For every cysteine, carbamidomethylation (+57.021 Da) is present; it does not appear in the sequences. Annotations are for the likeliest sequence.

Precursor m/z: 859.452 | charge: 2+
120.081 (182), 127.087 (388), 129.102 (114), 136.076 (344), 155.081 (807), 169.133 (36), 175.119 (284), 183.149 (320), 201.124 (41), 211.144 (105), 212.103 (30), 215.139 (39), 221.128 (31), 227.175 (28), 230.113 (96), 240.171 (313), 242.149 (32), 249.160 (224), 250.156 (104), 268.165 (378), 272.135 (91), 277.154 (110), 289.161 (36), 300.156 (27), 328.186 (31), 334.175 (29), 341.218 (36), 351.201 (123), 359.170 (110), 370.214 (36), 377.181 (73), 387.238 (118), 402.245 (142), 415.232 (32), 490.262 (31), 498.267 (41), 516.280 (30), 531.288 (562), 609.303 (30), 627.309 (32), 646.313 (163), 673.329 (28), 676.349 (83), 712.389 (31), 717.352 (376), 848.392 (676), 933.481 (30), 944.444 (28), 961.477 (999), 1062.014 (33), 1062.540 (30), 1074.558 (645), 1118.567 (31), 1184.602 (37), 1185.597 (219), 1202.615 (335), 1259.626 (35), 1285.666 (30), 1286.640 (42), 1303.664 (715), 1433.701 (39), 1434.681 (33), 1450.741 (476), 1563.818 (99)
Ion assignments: 175.119 = y(1), 289.161 = y(2), 402.245 = y(3), 531.288 = y(4), 646.313 = y(5), 717.352 = y(6), 848.392 = y(7), 961.477 = y(8), 1074.558 = y(9), 1202.615 = y(10), 1303.664 = y(11), 1450.741 = y(12), 1563.818 = y(13), 155.081 = b(2), 268.165 = b(3), 415.232 = b(4), 516.280 = b(5), 272.135 = y(2)-17, 944.444 = y(8)-17, 1184.602 = y(10)-18, 1185.597 = y(10)-17, 1285.666 = y(11)-18, 1286.640 = y(11)-17, 1433.701 = y(12)-17, 250.156 = b(3)-18, 498.267 = b(5)-18, 627.309 = b(6)-17, 127.087 = a(2), 240.171 = a(3), 387.238 = a(4), 183.149 = internal PI-28, 211.144 = internal PI, 212.103 = internal TQ-18, 227.175 = internal LL, 230.113 = internal TQ, 242.149 = internal QL, 359.170 = internal FTQ-18, 377.181 = internal FTQ, 490.262 = internal IFTQ, 120.081 = Imm-F
Likeliest peptide: GPIFTQLLMADEINR - 99%
Modified residues: none | Chemical formula: C76H124N20O23S | Observed mass: 1716.889 Da

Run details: Organism of origin: Hyphomicrobium sp. MC8b. Sample conditions: strain: MC8b; material: cells; medium: mineral minimal medium; time: exponential phase; genome: PRJEB40967. Protein digestion was performed with trypsin. Instrument: Q Exactive HF.